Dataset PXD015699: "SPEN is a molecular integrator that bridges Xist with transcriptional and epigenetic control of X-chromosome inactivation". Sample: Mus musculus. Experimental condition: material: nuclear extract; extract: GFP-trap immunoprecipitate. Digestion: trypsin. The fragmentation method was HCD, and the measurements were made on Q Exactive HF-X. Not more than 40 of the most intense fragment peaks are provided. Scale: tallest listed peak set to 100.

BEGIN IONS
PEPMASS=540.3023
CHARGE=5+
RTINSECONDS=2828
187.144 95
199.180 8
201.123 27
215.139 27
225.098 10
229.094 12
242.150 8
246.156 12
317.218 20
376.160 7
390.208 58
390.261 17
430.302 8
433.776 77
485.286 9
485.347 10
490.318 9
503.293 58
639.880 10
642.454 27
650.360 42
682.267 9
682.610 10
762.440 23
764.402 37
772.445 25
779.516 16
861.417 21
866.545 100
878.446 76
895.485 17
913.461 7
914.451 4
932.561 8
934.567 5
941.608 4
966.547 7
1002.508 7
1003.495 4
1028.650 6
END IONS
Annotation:
- 485.35: y4
- 639.88: y12^2
- 772.45: y15^2
- 913.46: b8
- 941.61: y9
- 1028.65: y10
Interpretation: EKENTPTILQPPASYSGTVAKPLKK
Probability: 90%
Competing matches: -
Mods: none
Molecular formula: C121H201N31O38
Calculated mass: 2696.4749 Da
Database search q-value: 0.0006
Protein: Kinesin-like protein KIF22 (Kif22, Q3V300)
Position in protein: 501-525
Stretches of unproven order: E1-I8, L9-Q10, P11-A13, S14-Y15, G17-K21, P22-K25